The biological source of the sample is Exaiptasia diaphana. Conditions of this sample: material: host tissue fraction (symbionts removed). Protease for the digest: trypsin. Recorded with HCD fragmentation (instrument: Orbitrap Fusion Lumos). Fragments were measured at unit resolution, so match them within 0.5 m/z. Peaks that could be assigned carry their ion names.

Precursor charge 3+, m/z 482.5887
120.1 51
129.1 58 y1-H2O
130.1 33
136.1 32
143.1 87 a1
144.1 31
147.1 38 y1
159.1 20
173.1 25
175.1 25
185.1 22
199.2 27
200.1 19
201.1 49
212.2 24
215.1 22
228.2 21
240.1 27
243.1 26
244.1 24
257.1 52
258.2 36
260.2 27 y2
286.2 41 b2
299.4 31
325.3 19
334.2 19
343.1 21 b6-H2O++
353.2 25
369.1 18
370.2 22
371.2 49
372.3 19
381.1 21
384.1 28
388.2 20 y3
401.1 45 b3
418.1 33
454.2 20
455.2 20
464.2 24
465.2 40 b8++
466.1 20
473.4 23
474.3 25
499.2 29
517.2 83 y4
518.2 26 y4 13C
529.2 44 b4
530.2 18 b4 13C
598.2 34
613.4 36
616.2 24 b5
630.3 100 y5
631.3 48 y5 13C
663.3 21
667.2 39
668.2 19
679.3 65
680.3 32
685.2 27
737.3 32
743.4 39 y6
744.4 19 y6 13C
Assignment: [+57.0215]-IDDQSSLIEQLK
Est. probability: 0.75
Could also be: ID[+57.0215]DQSSLIEQLK (confidence 0.15)
The fragments leave the site open.
Neutral mass: 1444.744 Da